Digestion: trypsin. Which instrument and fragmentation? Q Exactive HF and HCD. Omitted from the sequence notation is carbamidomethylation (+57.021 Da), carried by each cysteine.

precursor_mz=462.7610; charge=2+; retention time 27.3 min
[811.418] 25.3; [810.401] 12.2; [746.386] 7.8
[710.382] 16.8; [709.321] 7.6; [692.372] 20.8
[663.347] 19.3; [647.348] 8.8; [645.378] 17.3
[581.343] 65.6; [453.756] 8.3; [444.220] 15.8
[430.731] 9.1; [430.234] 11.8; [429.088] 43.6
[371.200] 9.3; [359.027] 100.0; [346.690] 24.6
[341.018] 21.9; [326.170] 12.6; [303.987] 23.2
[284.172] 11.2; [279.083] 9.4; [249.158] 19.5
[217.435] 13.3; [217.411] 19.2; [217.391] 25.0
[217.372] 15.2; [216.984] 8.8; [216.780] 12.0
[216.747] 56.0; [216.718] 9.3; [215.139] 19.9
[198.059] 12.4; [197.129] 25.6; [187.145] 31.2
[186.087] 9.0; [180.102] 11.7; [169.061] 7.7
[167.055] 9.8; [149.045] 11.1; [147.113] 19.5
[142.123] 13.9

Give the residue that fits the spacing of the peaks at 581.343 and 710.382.
Subtraction gives 129.039, which matches the residue mass of glutamate (E) (129.043).

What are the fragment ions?
147.113  y1
284.172  y2
371.200  y3
581.343  y5
710.382  y6
215.139  b2
692.372  y6-H2O
346.690  y6-H2O^2+
197.129  b2-H2O
326.170  b3-H2O
187.145  a2
453.756  precursor-H2O^2+

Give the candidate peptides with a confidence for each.
LTEPLSHK
Certainty: 0.99
Alternatives: n/a